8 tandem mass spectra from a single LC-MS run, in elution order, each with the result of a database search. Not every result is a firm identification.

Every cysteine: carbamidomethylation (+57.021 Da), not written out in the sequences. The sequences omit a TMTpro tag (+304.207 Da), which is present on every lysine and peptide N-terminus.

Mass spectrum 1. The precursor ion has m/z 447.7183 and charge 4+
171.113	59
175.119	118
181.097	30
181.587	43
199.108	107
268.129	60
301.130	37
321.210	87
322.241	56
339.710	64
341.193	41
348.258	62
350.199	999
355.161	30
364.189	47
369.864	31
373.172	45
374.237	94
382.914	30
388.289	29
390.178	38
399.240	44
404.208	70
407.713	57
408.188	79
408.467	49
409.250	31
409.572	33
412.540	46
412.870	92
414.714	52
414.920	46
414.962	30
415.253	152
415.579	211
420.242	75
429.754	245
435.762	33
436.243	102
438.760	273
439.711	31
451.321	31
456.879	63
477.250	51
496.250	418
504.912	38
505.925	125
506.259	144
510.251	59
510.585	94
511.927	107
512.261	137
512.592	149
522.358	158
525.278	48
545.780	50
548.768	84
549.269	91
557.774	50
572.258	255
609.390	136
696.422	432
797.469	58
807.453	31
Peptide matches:
1) DYHRDALS[Phospho]RDR (confidence 30%)
2) anything else (confidence 70%)
Neutral mass: 1786.844 Da
Peaks accounted for:
171.113	59	unassigned
175.119	118	y(1)+
181.097	30	unassigned
181.587	43	unassigned
199.108	107	unassigned
268.129	60	unassigned
301.130	37	unassigned
321.210	87	unassigned
322.241	56	unassigned
339.710	64	unassigned
341.193	41	unassigned
348.258	62	unassigned
350.199	999	y(6)-H3PO4++
355.161	30	y(5)-NH3++
364.189	47	unassigned
369.864	31	unassigned
373.172	45	unassigned
374.237	94	unassigned
382.914	30	unassigned
388.289	29	unassigned
390.178	38	y(6)-H2O++
399.240	44	unassigned
404.208	70	unassigned
407.713	57	y(7)-H3PO4++
408.188	79	unassigned
408.467	49	unassigned
409.250	31	unassigned
409.572	33	unassigned
412.540	46	unassigned
412.870	92	unassigned
414.714	52	unassigned
414.920	46	unassigned
414.962	30	unassigned
415.253	152	unassigned
415.579	211	unassigned
420.242	75	b(1)+
429.754	245	unassigned
435.762	33	unassigned
436.243	102	unassigned
438.760	273	unassigned
439.711	31	unassigned
451.321	31	unassigned
456.879	63	y(10)+++
477.250	51	unassigned
496.250	418	b(5)++
504.912	38	unassigned
505.925	125	unassigned
506.259	144	unassigned
510.251	59	unassigned
510.585	94	unassigned
511.927	107	unassigned
512.261	137	unassigned
512.592	149	unassigned
522.358	158	unassigned
525.278	48	unassigned
545.780	50	unassigned
548.768	84	unassigned
549.269	91	unassigned
557.774	50	unassigned
572.258	255	int(YHRD)
609.390	136	unassigned
696.422	432	unassigned
797.469	58	unassigned
807.453	31	unassigned

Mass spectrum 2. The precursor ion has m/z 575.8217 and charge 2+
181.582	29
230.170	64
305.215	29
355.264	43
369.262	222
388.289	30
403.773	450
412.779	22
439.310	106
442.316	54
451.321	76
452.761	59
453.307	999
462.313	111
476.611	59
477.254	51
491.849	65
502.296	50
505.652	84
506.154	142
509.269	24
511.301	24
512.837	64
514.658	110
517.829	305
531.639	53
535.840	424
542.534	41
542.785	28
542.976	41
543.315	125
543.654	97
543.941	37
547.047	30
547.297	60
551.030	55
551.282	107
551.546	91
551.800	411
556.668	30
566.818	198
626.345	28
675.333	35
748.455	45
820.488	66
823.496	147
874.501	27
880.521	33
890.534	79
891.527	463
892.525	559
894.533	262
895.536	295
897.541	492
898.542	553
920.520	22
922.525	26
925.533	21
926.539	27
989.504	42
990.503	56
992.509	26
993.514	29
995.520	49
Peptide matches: no reliable match
Neutral mass: 1149.629 Da

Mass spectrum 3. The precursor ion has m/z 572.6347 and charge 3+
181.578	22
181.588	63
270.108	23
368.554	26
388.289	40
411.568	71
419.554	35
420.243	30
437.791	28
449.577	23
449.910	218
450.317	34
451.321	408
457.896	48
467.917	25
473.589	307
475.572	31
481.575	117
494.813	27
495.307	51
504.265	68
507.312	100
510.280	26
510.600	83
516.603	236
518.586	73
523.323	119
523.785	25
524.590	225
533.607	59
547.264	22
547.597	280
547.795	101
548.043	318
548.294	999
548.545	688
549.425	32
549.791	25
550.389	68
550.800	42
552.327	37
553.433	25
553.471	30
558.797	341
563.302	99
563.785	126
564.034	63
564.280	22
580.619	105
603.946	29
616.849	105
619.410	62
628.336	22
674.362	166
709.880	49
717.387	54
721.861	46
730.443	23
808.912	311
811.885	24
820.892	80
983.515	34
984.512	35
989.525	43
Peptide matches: no peptide assigned
Neutral mass: 1714.882 Da

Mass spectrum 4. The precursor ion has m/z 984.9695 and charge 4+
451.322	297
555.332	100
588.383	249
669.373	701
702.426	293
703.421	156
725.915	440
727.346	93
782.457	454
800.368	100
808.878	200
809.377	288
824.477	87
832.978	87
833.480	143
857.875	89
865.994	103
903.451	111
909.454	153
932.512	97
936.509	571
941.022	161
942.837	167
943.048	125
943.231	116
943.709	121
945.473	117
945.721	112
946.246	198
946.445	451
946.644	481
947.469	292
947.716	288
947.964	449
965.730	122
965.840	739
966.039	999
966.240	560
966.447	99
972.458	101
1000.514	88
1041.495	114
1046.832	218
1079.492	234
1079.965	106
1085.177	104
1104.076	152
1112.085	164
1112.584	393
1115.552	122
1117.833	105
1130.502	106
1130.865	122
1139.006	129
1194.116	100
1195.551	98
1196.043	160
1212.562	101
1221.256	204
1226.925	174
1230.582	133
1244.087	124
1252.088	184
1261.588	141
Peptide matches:
1) KQENNDILTTNNNDYS[Phospho]HDNSNDNHK (confidence 65%)
2) KQENNDILTTNNNDYSHDNS[Phospho]NDNHK (confidence 15%)
3) KQENNDILTTNNNDY[Phospho]SHDNSNDNHK (confidence 10%)
The peaks do not settle the modification site.
Neutral mass: 3935.849 Da
Peaks accounted for, taking the likeliest candidate:
451.322	297	y(1)+
555.332	100	unassigned
588.383	249	y(2)+
669.373	701	b(6)++
702.426	293	y(3)+
703.421	156	unassigned
725.915	440	b(7)++
727.346	93	y(10)-H3PO4++
782.457	454	b(8)++
800.368	100	unassigned
808.878	200	y(11)-H3PO4++
809.377	288	y(11)-H3PO4++ isotope
824.477	87	unassigned
832.978	87	b(9)++
833.480	143	b(9)++ isotope
857.875	89	unassigned
865.994	103	unassigned
903.451	111	unassigned
909.454	153	unassigned
932.512	97	unassigned
936.509	571	unassigned
941.022	161	unassigned
942.837	167	unassigned
943.048	125	unassigned
943.231	116	unassigned
943.709	121	unassigned
945.473	117	unassigned
945.721	112	unassigned
946.246	198	unassigned
946.445	451	unassigned
946.644	481	unassigned
947.469	292	unassigned
947.716	288	unassigned
947.964	449	unassigned
965.730	122	unassigned
965.840	739	unassigned
966.039	999	unassigned
966.240	560	unassigned
966.447	99	unassigned
972.458	101	unassigned
1000.514	88	y(6)-H2O+
1041.495	114	unassigned
1046.832	218	unassigned
1079.492	234	unassigned
1079.965	106	unassigned
1085.177	104	unassigned
1104.076	152	unassigned
1112.085	164	b(14)++
1112.584	393	b(14)++ isotope
1115.552	122	y(7)-NH3+
1117.833	105	unassigned
1130.502	106	unassigned
1130.865	122	unassigned
1139.006	129	unassigned
1194.116	100	unassigned
1195.551	98	unassigned
1196.043	160	unassigned
1212.562	101	unassigned
1221.256	204	unassigned
1226.925	174	unassigned
1230.582	133	y(8)-NH3+
1244.087	124	unassigned
1252.088	184	unassigned
1261.588	141	unassigned

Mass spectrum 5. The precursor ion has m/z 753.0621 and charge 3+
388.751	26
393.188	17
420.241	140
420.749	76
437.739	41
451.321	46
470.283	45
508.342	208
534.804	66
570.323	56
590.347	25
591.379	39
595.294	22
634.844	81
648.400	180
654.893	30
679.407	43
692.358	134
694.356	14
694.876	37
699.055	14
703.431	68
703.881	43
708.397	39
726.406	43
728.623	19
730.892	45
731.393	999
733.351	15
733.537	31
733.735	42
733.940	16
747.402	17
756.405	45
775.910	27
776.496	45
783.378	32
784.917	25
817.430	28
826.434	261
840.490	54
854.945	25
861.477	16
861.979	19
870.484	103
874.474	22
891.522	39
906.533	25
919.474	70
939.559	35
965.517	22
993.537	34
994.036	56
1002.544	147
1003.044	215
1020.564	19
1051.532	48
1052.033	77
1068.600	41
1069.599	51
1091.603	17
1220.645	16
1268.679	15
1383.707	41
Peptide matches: none found
Neutral mass: 2256.164 Da

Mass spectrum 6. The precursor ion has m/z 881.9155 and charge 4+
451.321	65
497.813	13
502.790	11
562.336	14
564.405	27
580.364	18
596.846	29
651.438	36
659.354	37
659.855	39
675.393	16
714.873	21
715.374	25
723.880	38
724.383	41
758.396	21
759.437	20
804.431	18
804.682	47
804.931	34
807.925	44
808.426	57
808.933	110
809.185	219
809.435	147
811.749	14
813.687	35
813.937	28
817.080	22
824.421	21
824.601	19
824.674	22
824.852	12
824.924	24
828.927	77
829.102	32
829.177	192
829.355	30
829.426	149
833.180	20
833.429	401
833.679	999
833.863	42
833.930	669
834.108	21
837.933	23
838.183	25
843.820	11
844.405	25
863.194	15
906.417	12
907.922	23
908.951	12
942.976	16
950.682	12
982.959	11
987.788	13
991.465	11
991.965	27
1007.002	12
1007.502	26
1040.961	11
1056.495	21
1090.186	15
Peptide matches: unassigned
Neutral mass: 3523.633 Da

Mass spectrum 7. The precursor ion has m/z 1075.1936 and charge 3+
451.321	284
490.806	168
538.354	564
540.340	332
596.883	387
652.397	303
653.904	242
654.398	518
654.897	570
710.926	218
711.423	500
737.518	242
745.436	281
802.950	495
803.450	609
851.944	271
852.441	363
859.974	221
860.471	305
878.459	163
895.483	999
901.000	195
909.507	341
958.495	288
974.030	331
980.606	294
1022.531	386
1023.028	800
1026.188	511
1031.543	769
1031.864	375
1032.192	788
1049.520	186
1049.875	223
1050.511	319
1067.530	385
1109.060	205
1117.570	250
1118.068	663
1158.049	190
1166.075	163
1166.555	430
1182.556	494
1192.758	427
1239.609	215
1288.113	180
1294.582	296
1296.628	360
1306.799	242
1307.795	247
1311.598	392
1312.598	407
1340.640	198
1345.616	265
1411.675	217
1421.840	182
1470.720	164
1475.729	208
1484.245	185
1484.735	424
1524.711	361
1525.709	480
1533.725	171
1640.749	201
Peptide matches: unidentified
Neutral mass: 3222.559 Da

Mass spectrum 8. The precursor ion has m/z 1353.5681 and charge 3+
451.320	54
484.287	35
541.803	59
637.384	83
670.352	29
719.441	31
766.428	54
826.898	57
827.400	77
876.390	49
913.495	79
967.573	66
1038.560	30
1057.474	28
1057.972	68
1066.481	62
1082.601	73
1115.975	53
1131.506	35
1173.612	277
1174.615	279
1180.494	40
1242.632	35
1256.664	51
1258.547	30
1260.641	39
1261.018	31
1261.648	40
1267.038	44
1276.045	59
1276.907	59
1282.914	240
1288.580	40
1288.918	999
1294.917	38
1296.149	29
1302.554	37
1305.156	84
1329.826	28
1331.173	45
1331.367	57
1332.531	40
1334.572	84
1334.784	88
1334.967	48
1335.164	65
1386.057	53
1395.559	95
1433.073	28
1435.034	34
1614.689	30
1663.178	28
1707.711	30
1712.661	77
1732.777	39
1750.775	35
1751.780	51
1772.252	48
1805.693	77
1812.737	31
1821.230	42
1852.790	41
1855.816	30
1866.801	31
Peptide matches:
1) DKDDEQS[Phospho]EDSNYDECEAS[Phospho]PYFEGEK (confidence 85%)
2) DKDDEQS[Phospho]EDS[Phospho]NYDECEASPYFEGEK (confidence 5%)
The peaks do not settle the modification site.
Share of listed intensity explained: 31%
Neutral mass: 4057.682 Da
Peaks accounted for, taking the likeliest candidate:
451.320	54	y(1)+
484.287	35	b(3)++
541.803	59	b(4)++
637.384	83	y(3)+
670.352	29	b(6)++
719.441	31	unassigned
766.428	54	y(4)+
826.898	57	b(9)-H3PO4++
827.400	77	b(9)-H3PO4++ isotope
876.390	49	unassigned
913.495	79	y(5)+
967.573	66	b(3)+
1038.560	30	unassigned
1057.474	28	unassigned
1057.972	68	unassigned
1066.481	62	b(13)-H3PO4++
1082.601	73	b(4)+
1115.975	53	unassigned
1131.506	35	unassigned
1173.612	277	y(7)+
1174.615	279	y(7)+ isotope
1180.494	40	unassigned
1242.632	35	y(8)-H3PO4+
1256.664	51	unassigned
1258.547	30	unassigned
1260.641	39	unassigned
1261.018	31	unassigned
1261.648	40	unassigned
1267.038	44	unassigned
1276.045	59	unassigned
1276.907	59	unassigned
1282.914	240	unassigned
1288.580	40	unassigned
1288.918	999	unassigned
1294.917	38	unassigned
1296.149	29	unassigned
1302.554	37	unassigned
1305.156	84	unassigned
1329.826	28	unassigned
1331.173	45	unassigned
1331.367	57	unassigned
1332.531	40	unassigned
1334.572	84	unassigned
1334.784	88	unassigned
1334.967	48	unassigned
1335.164	65	unassigned
1386.057	53	unassigned
1395.559	95	unassigned
1433.073	28	unassigned
1435.034	34	b(18)-NH3++
1614.689	30	unassigned
1663.178	28	unassigned
1707.711	30	unassigned
1712.661	77	unassigned
1732.777	39	unassigned
1750.775	35	b(9)+
1751.780	51	b(9)+ isotope
1772.252	48	unassigned
1805.693	77	unassigned
1812.737	31	y(12)-NH3+
1821.230	42	unassigned
1852.790	41	unassigned
1855.816	30	unassigned
1866.801	31	unassigned

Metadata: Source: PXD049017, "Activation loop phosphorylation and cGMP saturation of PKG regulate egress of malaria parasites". Source organism: Plasmodium falciparum 3D7. Sample details: strain: 3D7; material: schizonts; treatment: compound 2 for 2 h then washout for 15 min; extract: phosphopeptides (SMOAC TiO2 and Fe-NTA), high pH reversed-phase fraction; tmt mix: PKG-GFP control, pkg T695A and pkg T695E lines (rapamycin treated), 3 biological x 2 technical replicates; fraction: 4. Peptides were produced with trypsin as the protease. Instrument used: Orbitrap Eclipse. Fragmentation used: CID.